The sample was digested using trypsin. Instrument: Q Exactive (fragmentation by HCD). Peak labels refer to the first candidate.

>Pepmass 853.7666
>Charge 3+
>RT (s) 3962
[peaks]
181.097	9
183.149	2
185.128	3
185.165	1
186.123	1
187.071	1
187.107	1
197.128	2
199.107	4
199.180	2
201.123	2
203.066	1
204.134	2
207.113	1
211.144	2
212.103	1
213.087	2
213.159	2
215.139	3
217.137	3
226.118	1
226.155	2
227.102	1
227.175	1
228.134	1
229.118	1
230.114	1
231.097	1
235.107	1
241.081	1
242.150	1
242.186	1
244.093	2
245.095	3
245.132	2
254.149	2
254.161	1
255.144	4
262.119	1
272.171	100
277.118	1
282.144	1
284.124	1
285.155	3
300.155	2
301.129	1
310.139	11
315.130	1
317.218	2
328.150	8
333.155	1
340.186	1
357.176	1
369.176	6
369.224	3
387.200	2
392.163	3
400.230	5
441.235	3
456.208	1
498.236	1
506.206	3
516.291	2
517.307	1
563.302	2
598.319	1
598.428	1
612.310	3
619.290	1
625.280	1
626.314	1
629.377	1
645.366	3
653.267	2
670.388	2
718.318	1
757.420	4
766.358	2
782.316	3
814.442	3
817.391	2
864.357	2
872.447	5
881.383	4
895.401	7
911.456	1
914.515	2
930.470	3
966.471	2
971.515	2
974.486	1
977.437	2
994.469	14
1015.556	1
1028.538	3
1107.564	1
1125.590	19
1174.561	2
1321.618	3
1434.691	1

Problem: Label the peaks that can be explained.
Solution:
- y2, 272.17
- y3, 387.20
- y6, 670.39
- y7, 757.42
- y8, 872.45
- y9, 971.52
- y10, 1028.54
- y11, 1125.59
- y11++, 563.30
- b2, 211.14
- b5, 619.29
- b6, 766.36
- b7, 895.40
- b8, 994.47
- b11, 1321.62
- b12, 1434.69
- y2-H2O, 254.16
- y2-NH3, 255.14
- b8-CH4SO, 930.47
- b8-NH3, 977.44
- b10-H2O, 1174.56
- a2, 183.15
- a8, 966.47
- int PT-H2O, 181.10
- int VP, 197.13
- int PT, 199.11
- int IL-CO, 199.18
- int EV-CO, 201.12
- int DS, 203.07
- int DP, 213.09
- int IL, 227.18
- int EV, 229.12
- int TE, 231.10
- int PM[Oxidation], 245.10
- int PGV, 254.15
- int FN, 262.12
- int FE, 277.12
- int PTE-H2O, 310.14
- int PTE, 328.15
- int ELP, 340.19
- int PGVD, 369.18
- int PM[Oxidation]F, 392.16
- int PTEL, 441.24
- int PGVDS, 456.21
- int PM[Oxidation]FN, 506.21
- int PM[Oxidation]FNFE, 782.32

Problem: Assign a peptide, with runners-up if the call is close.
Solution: IPM[Oxidation]FNFEVPTELPGVDSGILDPR
Match confidence: very strong, 99%
Runners-up: none in contention

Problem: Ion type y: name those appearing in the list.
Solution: y2, y3, y6, y7, y8, y9, y10 and y11.

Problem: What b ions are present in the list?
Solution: b2, b5, b6, b7, b8, b11 and b12.

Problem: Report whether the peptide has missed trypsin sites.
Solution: There are none.

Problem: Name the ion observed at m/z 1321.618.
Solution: The ion observed at m/z 1321.618 is b11. It represents the first 11 residues (IPMFNFEVPTE), charge 1+.